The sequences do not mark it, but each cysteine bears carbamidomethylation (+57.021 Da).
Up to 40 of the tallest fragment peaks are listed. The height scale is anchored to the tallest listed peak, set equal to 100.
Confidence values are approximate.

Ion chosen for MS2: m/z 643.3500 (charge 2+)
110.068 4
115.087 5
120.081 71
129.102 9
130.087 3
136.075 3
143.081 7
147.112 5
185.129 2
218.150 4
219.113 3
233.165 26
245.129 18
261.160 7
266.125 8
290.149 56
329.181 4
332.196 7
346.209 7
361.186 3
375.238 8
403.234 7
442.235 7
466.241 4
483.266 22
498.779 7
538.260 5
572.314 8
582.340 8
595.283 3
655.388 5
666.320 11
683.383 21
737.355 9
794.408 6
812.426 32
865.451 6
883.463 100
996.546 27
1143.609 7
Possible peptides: {"VLEGQREAIDR": 0.50, "another sequence or form": 0.50}
Identified fragments: b8 = 883.463; y2 = 290.149; b7 = 812.426; b9 = 996.546; b6 = 683.383; b9++ = 498.779; y3 = 403.234; b8++ = 442.235; b8-H2O = 865.451; a6 = 655.388; internal-AI = 185.129

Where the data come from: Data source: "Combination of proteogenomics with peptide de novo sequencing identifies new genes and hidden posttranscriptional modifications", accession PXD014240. The sample analysed here came from Sordaria macrospora. Conditions of this sample: strain: R19027 (wild type); genotype: wild type; genome: PRJNA391581; material: mycelium; time: 7 days; medium: BMM liquid medium; method: trypsin digestion, pH 8. Cleaved with trypsin.